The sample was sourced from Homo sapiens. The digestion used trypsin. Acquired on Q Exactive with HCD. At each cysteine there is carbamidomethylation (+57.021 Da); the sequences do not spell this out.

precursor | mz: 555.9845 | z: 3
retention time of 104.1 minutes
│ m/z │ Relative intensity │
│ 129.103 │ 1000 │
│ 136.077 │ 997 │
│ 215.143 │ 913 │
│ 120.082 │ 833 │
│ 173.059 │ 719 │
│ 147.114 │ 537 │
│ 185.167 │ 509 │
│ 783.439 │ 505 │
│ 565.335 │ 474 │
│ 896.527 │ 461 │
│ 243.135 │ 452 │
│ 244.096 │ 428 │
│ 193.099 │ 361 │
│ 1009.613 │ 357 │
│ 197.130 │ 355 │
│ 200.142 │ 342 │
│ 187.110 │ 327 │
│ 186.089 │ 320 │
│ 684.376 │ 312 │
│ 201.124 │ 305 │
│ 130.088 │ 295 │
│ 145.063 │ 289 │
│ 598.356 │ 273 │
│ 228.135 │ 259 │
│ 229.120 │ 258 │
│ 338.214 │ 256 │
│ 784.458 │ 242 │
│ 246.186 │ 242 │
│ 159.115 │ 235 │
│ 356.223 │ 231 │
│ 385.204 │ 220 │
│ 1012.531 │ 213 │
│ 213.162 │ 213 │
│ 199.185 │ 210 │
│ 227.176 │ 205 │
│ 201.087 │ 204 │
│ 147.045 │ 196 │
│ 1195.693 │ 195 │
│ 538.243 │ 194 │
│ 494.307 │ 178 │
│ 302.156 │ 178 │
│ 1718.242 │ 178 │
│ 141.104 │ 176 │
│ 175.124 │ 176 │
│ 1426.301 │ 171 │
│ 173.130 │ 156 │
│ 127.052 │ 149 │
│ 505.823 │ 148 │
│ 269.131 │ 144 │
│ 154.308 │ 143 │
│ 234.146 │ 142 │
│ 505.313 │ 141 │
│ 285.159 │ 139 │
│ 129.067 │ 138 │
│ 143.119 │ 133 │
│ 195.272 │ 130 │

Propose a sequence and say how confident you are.
DGANLSVLLVEHALSK
Match confidence: confident

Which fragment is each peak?
129.103 is y1-H2O, 173.059 is b2, 147.114 is y1, 783.439 is y7, 896.527 is y8, 244.096 is b3, 1009.613 is y9, 684.376 is y6, 201.124 is y4-NH3++, 130.088 is y1-NH3, 145.063 is a2, 598.356 is y11++, 1195.693 is y11, 234.146 is y2, 505.313 is y9++

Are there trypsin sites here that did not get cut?
No, none.

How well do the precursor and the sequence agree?
theoretical_mz=555.9772; error=+13.2 ppm.

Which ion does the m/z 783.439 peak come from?
m/z 783.439 corresponds to y7, i.e. the last 7 residues (VEHALSK), charge 1+.